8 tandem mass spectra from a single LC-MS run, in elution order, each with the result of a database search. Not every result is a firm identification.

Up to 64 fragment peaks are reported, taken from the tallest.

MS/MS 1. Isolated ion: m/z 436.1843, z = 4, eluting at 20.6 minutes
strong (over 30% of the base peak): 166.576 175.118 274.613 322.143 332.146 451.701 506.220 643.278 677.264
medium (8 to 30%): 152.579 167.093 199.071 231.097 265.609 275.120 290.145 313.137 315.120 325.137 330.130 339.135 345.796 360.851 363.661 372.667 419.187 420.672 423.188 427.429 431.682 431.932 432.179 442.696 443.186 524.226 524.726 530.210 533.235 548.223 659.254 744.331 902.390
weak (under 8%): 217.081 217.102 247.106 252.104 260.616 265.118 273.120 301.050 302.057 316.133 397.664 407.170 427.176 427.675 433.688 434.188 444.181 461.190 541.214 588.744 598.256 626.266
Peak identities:
- 506.22: y_4
- 332.15: b_2
- 451.70: y_8++
- 166.58: b_2++
- 322.14: y_5++
- 274.61: b_4++
- 643.28: y_5
- 175.12: y_1
- 677.26: b_5
- 533.24: y_9++
- 442.70: y_8-H2O++
- 290.15: y_2
- 372.67: y_6++
- 330.13: b_5-H2O++
- 339.14: b_5++
- 231.10: b_3++
- 431.93: p-NH3++++
- 265.61: b_4-H2O++
- 744.33: y_6
- 363.66: y_6-H2O++
- 659.25: b_5-H2O
- 431.68: p-H2O++++
- 313.14: y_5-H2O++
- 524.73: y_9-NH3++
- 902.39: y_8
- 419.19: y_3
- 548.22: b_4
- 432.18: p-NH3++++ iso1
- 199.07: internal-ES-H2O
- 530.21: b_4-H2O
- 524.23: y_9-H2O++
- 423.19: y_7++
- 420.67: b_6++
- 461.19: b_3
- 217.08: internal-ES
- 588.74: y_10-H2O++
- 541.21: b_9-H2O++
- 273.12: y_2-NH3
Best candidate: HH[+57.0215]ESEYGTTHSEDR
Confidence in the match: unlikely, 25%
Close rivals: H[+57.0215]HESEYGTTHSEDR - unlikely, 25%; [+57.0215]-HHESEYGTTHSEDR - unlikely, 25%; anything else - unlikely, 25%
Positional isomers that this scan does not fully resolve.

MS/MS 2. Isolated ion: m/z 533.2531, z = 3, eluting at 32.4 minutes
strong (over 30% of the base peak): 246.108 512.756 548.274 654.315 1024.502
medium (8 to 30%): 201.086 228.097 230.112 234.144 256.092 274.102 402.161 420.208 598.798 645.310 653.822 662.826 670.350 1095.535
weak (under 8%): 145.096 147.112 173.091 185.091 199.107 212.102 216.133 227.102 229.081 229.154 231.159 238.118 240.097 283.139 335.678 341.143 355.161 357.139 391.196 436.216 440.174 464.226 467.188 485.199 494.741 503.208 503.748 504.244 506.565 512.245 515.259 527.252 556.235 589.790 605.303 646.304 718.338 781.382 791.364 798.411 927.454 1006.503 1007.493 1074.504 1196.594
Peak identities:
- 512.76: y_9++
- 654.32: y_12-NH3++
- 1024.50: y_9
- 246.11: a_2
- 548.27: y_10++
- 653.82: y_12-H2O++
- 274.10: b_2
- 234.14: y_2
- 256.09: b_2-H2O
- 420.21: y_4
- 598.80: y_11++
- 662.83: y_12++
- 670.35: y_6
- 1095.54: y_10
- 402.16: b_3
- 230.11: internal-QT
- 173.09: y_3-H2O++
- 355.16: internal-PEQ
- 212.10: internal-QT-H2O
- 798.41: y_7
- 605.30: internal-PEQHI
- 927.45: y_8
- 556.24: b_5-H2O
- 504.24: y_9-NH3++
- 147.11: y_1
- 227.10: internal-PE
- 781.38: y_7-NH3
- 718.34: y_13-H2O++
- 485.20: b_4-H2O
- 503.75: y_9-H2O++
- 527.25: p-H2O+++
- 199.11: internal-PE-CO
- 391.20: y_7-NH3++
- 503.21: b_4
- 1196.59: y_11
- 216.13: y_2-H2O
- 335.68: y_6++
- 589.79: y_11-H2O++
- 464.23: y_8++
Best candidate: [+57.0215]-SEQTAPEQHIGESK
Confidence in the match: possible, 60%
Close rivals: SE[+57.0215]QTAPEQHIGESK - unlikely, 10%; anything else - unlikely, 30%
Positional isomers that this scan does not fully resolve.

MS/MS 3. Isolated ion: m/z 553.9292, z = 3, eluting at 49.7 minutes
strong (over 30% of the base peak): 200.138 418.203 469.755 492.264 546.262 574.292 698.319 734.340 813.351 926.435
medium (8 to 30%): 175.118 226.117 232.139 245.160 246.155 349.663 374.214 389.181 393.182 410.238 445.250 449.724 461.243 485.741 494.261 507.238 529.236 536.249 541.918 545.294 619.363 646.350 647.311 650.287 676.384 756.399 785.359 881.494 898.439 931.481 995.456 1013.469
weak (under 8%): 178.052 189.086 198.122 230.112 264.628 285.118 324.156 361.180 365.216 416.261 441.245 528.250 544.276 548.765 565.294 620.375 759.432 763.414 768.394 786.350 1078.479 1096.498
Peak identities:
- 813.35: b_8
- 418.20: y_4
- 546.26: y_5
- 926.44: b_9
- 734.34: y_7
- 995.46: b_10-H2O
- 650.29: b_7
- 647.31: y_6
- 1013.47: b_10
- 529.24: y_5-NH3
- 785.36: a_8
- 175.12: y_1
- 232.14: y_2
- 507.24: b_10++
- 898.44: a_9
- 189.09: internal-ST
- 264.63: y_5-H2O++
- 361.18: y_3
- 1096.50: b_11-H2O
- 230.11: internal-TQ
- 324.16: y_6++
- 528.25: y_5-H2O
Best candidate: LSASD[-18.0106]GHYISTQGEGR
Confidence in the match: possible, 45%
Close rivals: LSAS[-18.0106]DGHYISTQGEGR - unlikely, 20%; LS[-18.0106]ASDGHYISTQGEGR - unlikely, 20%; anything else - unlikely, 15%
Positional isomers that this scan does not fully resolve.

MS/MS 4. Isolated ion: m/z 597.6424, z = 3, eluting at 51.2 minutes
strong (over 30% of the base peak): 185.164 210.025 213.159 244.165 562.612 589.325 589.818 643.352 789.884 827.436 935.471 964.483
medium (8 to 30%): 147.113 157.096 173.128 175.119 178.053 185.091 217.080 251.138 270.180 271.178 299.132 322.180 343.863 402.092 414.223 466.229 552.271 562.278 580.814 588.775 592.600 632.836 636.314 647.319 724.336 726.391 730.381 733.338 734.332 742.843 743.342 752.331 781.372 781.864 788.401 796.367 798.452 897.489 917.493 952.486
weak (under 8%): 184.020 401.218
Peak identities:
- 789.88: y_15++
- 643.35: y_6
- 185.16: a_2
- 827.44: y_8
- 213.16: b_2
- 964.48: b_9
- 175.12: y_1
- 322.18: y_6++
- 781.37: y_15-NH3++
- 730.38: y_7
- 414.22: y_8++
- 647.32: y_12++
- 733.34: y_14++
- 185.09: internal-PS
- 157.10: internal-PS-CO
- 724.34: y_14-H2O++
- 270.18: internal-VLG
- 299.13: internal-PSN
Best candidate: LVLGDH[+57.0215]GSQPSPSNVAR
Confidence in the match: unlikely, 35%
Close rivals: anything else - likely, 65%

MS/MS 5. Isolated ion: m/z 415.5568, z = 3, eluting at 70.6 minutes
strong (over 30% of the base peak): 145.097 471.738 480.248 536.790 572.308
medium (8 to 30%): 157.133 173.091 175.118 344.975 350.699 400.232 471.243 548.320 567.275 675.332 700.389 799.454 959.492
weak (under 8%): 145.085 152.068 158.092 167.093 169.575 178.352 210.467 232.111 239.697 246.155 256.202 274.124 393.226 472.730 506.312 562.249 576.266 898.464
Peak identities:
- 536.79: y_8++
- 480.25: y_7++
- 145.10: a_2
- 572.31: y_9++
- 471.74: y_7-NH3++
- 173.09: b_2
- 799.45: y_6
- 175.12: y_1
- 700.39: y_5
- 959.49: y_7
- 400.23: y_6++
- 350.70: y_5++
- 567.28: internal-LC[+57.0215]VH[+57.0215]
- 506.31: y_4
- 274.12: internal-LC[+57.0215]
- 246.16: y_2
- 393.23: y_3
- 158.09: y_1-NH3
Best candidate: TALC[+57.0215]VH[+57.0215]LFAR
Confidence in the match: probable, 90%
Mass error: -0.8 ppm

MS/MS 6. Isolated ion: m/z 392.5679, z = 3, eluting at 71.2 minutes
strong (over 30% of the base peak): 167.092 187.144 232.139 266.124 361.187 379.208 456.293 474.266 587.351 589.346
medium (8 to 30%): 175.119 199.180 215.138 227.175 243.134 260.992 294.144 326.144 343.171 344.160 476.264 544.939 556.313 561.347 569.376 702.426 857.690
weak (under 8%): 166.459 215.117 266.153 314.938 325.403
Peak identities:
- 379.21: b_3
- 474.27: y_4
- 361.19: y_3
- 587.35: y_5
- 589.35: b_5
- 266.12: b_2
- 232.14: y_2
- 167.09: a_1
- 215.14: internal-LE-CO
- 175.12: y_1
- 476.26: b_4
- 199.18: internal-IL-CO
- 227.18: internal-IL
- 561.35: a_5
- 702.43: b_6
- 243.13: internal-LE
- 343.17: y_3-H2O
- 344.16: y_3-NH3
- 215.12: y_2-NH3
Best candidate: H[+57.0215]AIPILLEGR
Confidence in the match: possible, 60%
Close rivals: [+57.0215]-HAIPILLEGR - unlikely, 15%; anything else - unlikely, 25%
Positional isomers that this scan does not fully resolve.

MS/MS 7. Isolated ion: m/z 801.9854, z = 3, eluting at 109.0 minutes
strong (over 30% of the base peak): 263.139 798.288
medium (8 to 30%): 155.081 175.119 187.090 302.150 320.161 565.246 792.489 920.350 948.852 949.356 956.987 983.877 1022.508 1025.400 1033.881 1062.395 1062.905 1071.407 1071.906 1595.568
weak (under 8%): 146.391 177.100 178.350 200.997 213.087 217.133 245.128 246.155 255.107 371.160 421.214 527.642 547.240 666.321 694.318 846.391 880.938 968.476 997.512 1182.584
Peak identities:
- 263.14: y_2
- 798.29: b_14++
- 320.16: y_3
- 1062.91: b_20-H2O++ iso1
- 1071.91: b_20++ iso1
- 949.36: b_17++ iso1
- 155.08: internal-GP
- 1595.57: b_14
- 1071.41: b_20++
- 302.15: y_3-H2O
- 948.85: b_17++
- 1062.40: b_20-H2O++
- 920.35: b_16++
- 1033.88: b_19-H2O++
- 694.32: y_7-H2O
- 245.13: y_2-H2O
- 421.21: y_4
- 213.09: internal-DP
Best candidate: DSDYSHGFGFDDHDPFGSTGPF
Confidence in the match: probable, 90%
Mass error: -0.4 ppm | Peptide ends: one end was not made by the enzyme

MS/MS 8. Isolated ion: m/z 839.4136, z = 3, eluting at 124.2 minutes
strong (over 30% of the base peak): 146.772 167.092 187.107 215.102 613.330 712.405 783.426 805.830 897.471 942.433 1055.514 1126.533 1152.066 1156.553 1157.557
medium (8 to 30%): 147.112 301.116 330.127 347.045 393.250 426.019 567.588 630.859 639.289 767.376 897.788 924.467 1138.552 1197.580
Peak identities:
- 187.11: a_2
- 613.33: y_5
- 712.41: y_6
- 215.10: b_2
- 1055.51: b_9
- 897.47: y_8
- 1126.53: y_10
- 942.43: b_8
- 783.43: y_7
- 1157.56: b_10 iso1
- 1156.55: b_10
- 1197.58: y_11
- 1138.55: b_10-H2O
- 330.13: b_3
- 147.11: y_1
- 393.25: y_3
Best candidate: DVDGLTH[+57.0215]FLTYADNNAVGYFVK
Confidence in the match: unlikely, 35%
Close rivals: anything else - likely, 65%

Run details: The sample was obtained from Arabidopsis thaliana. Purified TPLATE complex crosslinked with DSSO in solution, reduced, alkylated, Trypsin/LysC digested; nanoLC on 50 cm μPAC C18 column, Orbitrap Fusion Lumos data-dependent acquisition with stepped HCD. Digestion was done with trypsin.